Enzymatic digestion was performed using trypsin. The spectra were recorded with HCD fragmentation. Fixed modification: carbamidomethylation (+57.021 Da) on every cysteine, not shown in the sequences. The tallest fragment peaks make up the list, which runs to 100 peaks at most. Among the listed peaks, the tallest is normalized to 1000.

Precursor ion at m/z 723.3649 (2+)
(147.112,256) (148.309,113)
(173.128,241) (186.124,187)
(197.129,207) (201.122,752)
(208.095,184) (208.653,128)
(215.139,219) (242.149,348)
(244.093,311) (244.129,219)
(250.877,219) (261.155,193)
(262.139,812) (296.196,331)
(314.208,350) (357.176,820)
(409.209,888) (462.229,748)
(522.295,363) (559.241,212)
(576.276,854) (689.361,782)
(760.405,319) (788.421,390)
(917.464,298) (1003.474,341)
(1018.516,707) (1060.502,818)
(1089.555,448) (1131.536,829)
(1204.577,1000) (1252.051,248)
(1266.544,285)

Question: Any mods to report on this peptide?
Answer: None to report.

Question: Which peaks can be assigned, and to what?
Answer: 147.112: y1, 261.155: y2, 462.229: y5, 576.276: y6, 689.361: y7, 788.421: y8, 917.464: y9, 1018.516: y10, 1089.555: y11, 1204.577: y12, 242.149: b2, 357.176: b3, 244.129: y2-NH3, 559.241: y6-NH3, 244.093: internal-QD

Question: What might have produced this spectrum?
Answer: IQDATEVINGGSNK (prob. 0.99)

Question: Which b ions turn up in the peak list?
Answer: b2 and b3.

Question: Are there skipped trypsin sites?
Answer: None present.

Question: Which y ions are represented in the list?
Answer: y1, y2, y5, y6, y7, y8, y9, y10, y11 and y12.

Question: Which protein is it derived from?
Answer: Putative sigma factor regulation protein (Bd3013, Q6MIY1, Bdellovibrio bacteriovorus), residues 46 to 59.